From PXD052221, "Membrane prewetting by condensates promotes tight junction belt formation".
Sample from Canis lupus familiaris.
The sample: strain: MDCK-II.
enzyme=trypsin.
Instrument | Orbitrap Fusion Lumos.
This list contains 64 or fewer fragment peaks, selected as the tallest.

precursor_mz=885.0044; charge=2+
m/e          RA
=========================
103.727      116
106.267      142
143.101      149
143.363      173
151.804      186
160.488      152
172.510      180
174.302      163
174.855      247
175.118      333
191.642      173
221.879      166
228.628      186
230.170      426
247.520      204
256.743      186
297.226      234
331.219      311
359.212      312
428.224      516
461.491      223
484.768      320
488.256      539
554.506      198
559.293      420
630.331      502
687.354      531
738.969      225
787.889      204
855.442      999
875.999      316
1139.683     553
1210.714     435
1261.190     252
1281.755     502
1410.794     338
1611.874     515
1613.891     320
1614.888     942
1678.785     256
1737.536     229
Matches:
  [+229.1629]-EEAAGPALALSLIER | 0.99
Modified residues: a TMT 6/10/11-plex tag on the N-terminus | Formula: C75[13C]4H134N19[15N]O25 | Theoretical neutral mass: 1767.9934 Da | Explained intensity: 49% | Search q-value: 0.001
What each peak is:
* 855.442 = b7
* 1139.683 = y11
* 488.256 = b2
* 687.354 = b5
* 630.331 = b4
* 1281.755 = y13
* 1210.714 = y12
* 230.170 = cleaved tag
* 559.293 = b3
* 1410.794 = y14
* 175.118 = y1
* 875.999 = p-H2O++
* 359.212 = b1
* 331.219 = a1